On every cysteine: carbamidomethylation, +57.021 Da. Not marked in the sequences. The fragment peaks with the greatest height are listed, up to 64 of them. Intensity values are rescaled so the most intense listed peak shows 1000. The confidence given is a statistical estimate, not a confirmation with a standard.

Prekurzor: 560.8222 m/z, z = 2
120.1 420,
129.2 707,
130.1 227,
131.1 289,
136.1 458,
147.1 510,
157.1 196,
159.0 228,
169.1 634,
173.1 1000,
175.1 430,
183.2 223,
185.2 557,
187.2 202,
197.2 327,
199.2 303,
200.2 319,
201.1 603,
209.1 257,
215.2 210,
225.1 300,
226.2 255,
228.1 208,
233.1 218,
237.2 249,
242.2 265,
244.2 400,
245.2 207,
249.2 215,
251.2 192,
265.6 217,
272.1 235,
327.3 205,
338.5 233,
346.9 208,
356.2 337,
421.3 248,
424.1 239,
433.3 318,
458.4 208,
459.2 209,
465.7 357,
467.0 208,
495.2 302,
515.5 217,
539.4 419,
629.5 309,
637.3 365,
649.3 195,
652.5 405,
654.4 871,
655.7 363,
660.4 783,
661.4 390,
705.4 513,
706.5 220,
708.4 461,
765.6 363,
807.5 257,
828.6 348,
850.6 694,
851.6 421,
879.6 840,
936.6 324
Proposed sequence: IQNILTQYK, very high
Formula: C51H85N13O15
Theoretical neutral mass: 1119.6288 Da
Error: +0.9 ppm
Intensity explained: 20%
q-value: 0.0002
Observed mass: 1119.630 Da
Order not fixed by the main ion series: I1-Q2, T6-Y8
Labelled peaks: 879.6 y7; 129.2 y1-H2O; 147.1 y1; 136.1 immonium Y; 539.4 y4; 652.5 y5; 765.6 y6; 356.2 b3; 242.2 b2; 421.3 y3-NH3

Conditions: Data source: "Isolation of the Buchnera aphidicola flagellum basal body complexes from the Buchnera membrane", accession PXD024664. This one is from Buchnera aphidicola str. APS (Acyrthosiphon pisum). Sample conditions: strain: APS (symbiont of Acyrthosiphon pisum); material: Buchnera cells isolated from pea aphids; host: Acyrthosiphon pisum line LSR1, 4th instar. The peptides result from digestion with trypsin. The mass spectrometer used for acquisition was Orbitrap Fusion. Fragment masses are of low resolution, good to about 0.5 m/z.